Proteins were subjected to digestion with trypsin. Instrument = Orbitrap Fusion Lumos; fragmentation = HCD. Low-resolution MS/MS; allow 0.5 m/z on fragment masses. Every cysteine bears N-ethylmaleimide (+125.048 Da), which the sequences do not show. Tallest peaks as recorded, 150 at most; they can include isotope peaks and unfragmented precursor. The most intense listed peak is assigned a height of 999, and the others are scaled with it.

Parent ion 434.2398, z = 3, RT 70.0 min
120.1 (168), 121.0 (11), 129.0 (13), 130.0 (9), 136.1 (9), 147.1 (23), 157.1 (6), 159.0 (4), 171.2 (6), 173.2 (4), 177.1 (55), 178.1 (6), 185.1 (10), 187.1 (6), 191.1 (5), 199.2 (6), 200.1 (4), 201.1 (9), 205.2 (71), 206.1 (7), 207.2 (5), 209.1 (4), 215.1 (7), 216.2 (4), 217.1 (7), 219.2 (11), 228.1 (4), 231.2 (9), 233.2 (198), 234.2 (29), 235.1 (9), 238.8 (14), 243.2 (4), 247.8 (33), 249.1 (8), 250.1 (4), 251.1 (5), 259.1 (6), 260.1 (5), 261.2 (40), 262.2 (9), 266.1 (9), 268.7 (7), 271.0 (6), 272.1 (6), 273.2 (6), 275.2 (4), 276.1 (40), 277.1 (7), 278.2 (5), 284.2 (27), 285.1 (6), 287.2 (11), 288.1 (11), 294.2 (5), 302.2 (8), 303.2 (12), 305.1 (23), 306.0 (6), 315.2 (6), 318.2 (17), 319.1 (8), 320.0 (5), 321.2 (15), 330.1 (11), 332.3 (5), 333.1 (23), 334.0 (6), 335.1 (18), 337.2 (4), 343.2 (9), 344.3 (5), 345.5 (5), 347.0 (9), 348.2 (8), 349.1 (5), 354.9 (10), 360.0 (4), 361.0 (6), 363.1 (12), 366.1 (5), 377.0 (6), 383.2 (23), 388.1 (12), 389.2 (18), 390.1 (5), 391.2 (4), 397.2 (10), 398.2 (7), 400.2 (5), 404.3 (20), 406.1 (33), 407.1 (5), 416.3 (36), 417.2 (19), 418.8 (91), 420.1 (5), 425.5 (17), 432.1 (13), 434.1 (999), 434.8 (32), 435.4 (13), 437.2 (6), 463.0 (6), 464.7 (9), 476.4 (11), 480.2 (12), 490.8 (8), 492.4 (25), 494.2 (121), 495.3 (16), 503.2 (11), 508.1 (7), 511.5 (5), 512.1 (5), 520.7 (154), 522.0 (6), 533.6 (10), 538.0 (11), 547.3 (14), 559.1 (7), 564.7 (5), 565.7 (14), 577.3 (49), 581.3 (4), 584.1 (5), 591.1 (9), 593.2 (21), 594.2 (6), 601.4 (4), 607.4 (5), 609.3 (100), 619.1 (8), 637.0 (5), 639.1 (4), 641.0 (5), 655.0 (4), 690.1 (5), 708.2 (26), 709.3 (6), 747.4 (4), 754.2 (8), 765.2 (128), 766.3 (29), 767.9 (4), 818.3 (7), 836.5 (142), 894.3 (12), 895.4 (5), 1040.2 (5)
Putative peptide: FIGFAGVDPLHK
Probability: 99%
Mods: none
Share of listed intensity explained: 35%
Backbone bonds with an ion: 10 of 11
Neutral mass: 1299.698 Da
Order taken from the database: P9-L10
Peak identities: 120.1 = imm(F); 147.1 = y1; 233.2 = a2; 247.8 = y4 2+; 261.2 = b2; 284.2 = y2; 305.1 = y5 2+; 318.2 = b3; 383.2 = y7 2+; 404.3 = b8 2+; 418.8 = y8 2+; 492.4 = y9 2+; 494.2 = y4; 495.3 = y4 isotope; 520.7 = y10 2+; 577.3 = y11 2+; 593.2 = b6; 594.2 = b6 isotope; 609.3 = y5; 836.5 = y8